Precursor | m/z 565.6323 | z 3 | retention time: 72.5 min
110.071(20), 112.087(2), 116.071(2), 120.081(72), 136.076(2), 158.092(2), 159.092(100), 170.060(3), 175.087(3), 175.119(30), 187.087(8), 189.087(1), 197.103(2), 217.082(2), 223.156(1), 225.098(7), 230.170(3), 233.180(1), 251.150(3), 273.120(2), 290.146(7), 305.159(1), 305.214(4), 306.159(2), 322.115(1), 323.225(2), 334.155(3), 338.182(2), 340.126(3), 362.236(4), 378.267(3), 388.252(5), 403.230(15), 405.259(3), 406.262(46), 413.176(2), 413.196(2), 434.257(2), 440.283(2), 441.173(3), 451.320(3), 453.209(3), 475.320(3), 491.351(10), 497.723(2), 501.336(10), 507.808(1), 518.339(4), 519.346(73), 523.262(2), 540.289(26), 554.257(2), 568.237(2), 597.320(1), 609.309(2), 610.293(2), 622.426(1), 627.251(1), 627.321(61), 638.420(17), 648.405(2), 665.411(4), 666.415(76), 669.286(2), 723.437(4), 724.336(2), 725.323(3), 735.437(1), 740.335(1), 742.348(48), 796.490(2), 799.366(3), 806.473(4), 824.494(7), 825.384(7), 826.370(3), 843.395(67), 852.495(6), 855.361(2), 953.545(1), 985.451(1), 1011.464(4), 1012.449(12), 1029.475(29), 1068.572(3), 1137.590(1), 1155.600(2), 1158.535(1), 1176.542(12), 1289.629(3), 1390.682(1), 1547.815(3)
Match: [TMTpro]-TIFWTDSHLDR
Reliability: 0.99
Elemental formula: C71[13C]7H116N18[15N]2O22
Explained intensity: 90%
From protein: Nidogen 1 (Nid1, F1LM84)
Order not shown by the fragments: none
Matched peaks:
110.071 → immonium H
112.087 → immonium R-17
120.081 → immonium F
158.092 → y1-17
159.092 → immonium W
175.119 → y1
189.087 → TD-28 internal
197.103 → SH-28 internal
217.082 → TD internal
223.156 → HL-28 internal
225.098 → SH internal
251.150 → HL internal
273.120 → y2-17
290.146 → y2
305.159 → y5-18(2+)
305.214 → whole tag
306.159 → FW-28 internal
322.115 → DSH-18 internal
334.155 → FW internal
338.182 → SHL internal
340.126 → DSH internal
378.267 → a1
403.230 → y3
406.262 → b1
413.196 → y7-18(2+)
441.173 → TDSH internal
453.209 → DSHL internal
491.351 → a2
501.336 → b2-18
519.346 → b2
523.262 → y4-17
540.289 → y4
609.309 → y5-18
610.293 → y5-17
627.321 → y5
638.420 → a3
648.405 → b3-18
666.415 → b3
724.336 → y6-18
725.323 → y6-17
742.348 → y6
824.494 → a4
825.384 → y7-18
826.370 → y7-17
843.395 → y7
852.495 → b4
953.545 → b5
1011.464 → y8-18
1012.449 → y8-17
1029.475 → y8
1068.572 → b6
1137.590 → b7-18
1155.600 → b7
1158.535 → y9-18
1176.542 → y9
1289.629 → y10

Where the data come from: Organism of origin: Rattus norvegicus. Recorded for this sample: material: hippocampus; time: young adult (8 weeks old at start); tmt mix: ethanol gavage and water gavage rats; fraction: 7. Proteins were subjected to digestion with trypsin. Data were collected on Q Exactive HF.